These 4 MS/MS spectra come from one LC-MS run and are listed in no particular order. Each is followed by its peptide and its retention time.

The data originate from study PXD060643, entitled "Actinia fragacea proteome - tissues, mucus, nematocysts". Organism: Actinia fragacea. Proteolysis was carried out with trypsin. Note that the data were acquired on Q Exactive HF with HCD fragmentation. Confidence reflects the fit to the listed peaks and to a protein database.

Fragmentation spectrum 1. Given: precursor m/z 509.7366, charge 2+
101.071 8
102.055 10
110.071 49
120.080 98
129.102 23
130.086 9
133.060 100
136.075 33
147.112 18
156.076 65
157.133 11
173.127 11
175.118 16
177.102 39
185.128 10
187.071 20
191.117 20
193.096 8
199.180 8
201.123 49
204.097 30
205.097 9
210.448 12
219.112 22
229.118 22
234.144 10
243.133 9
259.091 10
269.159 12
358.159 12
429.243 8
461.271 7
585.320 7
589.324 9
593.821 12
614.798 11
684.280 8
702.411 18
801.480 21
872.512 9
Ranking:
#1 DLEEQSLAN, probability 98%
Peak labels: 133.060 -> y(1)+, 204.097 -> y(2)+, 229.118 -> b(2)+, 358.159 -> b(3)+, 187.071 -> y(2)-NH3+, 684.280 -> b(6)-H2O+, 201.123 -> a(2)+, 101.071 -> immonium Q, 102.055 -> immonium E
Eluted at 34.9 min

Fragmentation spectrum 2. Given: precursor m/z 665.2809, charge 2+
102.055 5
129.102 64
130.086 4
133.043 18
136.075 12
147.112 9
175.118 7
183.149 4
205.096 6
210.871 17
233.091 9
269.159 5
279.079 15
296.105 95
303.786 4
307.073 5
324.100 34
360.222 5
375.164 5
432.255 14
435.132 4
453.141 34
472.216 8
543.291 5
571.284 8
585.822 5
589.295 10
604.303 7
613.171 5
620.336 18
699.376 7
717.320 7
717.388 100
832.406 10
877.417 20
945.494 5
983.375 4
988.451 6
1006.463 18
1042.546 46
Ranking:
#1 C[Carbamidomethyl]YEC[Carbamidomethyl]PPYNVK, probability 99%
Peak labels: 147.112 -> y(1)+, 360.222 -> y(3)+, 620.336 -> y(5)+, 717.388 -> y(6)+, 877.417 -> y(7)+, 1006.463 -> y(8)+, 324.100 -> b(2)+, 453.141 -> b(3)+, 613.171 -> b(4)+, 129.102 -> y(1)-H2O+, 130.086 -> y(1)-NH3+, 988.451 -> y(8)-H2O+, 435.132 -> b(3)-H2O+, 133.043 -> a(1)+, 296.105 -> a(2)+, 375.164 -> int. PYN, 472.216 -> int. PPYN, 571.284 -> int. PPYNV, 102.055 -> immonium E, 136.075 -> immonium Y
Eluted at 26.8 min

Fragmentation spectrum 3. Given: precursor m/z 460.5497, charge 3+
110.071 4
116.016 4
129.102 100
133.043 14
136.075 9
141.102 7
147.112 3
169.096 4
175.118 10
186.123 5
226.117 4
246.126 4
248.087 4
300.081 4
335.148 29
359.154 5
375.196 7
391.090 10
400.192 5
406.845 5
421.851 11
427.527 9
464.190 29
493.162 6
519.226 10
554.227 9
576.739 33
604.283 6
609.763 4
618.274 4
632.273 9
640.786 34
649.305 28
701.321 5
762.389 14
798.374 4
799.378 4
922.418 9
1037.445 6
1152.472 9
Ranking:
#1 VKDDC[Carbamidomethyl]LK[Carbamidomethyl]EC[Carbamidomethyl]R, probability 90%
Peak labels: 175.118 -> y(1)+, 335.148 -> y(2)+, 464.190 -> y(3)+, 649.305 -> y(4)+, 762.389 -> y(5)+, 922.418 -> y(6)+, 1037.445 -> y(7)+, 519.226 -> y(7)++, 1152.472 -> y(8)+, 576.739 -> y(8)++, 640.786 -> y(9)++, 427.527 -> y(9)+++, 632.273 -> y(4)-NH3+, 359.154 -> int. KDD, 391.090 -> int. DDC[Carbamidomethyl], 133.043 -> immonium C(cam)
Eluted at 8.4 min

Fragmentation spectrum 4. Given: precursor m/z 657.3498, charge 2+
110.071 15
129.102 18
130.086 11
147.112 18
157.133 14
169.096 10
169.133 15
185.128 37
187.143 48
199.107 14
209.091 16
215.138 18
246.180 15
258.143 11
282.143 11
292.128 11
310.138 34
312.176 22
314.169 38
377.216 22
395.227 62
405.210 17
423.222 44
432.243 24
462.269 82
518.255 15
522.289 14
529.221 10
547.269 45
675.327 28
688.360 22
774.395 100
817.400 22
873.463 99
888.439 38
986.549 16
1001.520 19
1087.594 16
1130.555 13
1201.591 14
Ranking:
#1 EPTIVVQN[Deamidated]GEVK, probability 99%
Peak labels: 147.112 -> y(1)+, 246.180 -> y(2)+, 432.243 -> y(4)+, 547.269 -> y(5)+, 675.327 -> y(6)+, 774.395 -> y(7)+, 873.463 -> y(8)+, 986.549 -> y(9)+, 1087.594 -> y(10)+, 129.102 -> y(1)-H2O+, 130.086 -> y(1)-NH3+, 209.091 -> b(2)-H2O+, 310.138 -> b(3)-H2O+, 423.222 -> b(4)-H2O+, 522.289 -> b(5)-H2O+, 199.107 -> a(2)+, 187.143 -> int. TI-CO, 215.138 -> int. TI
Eluted at 33.6 min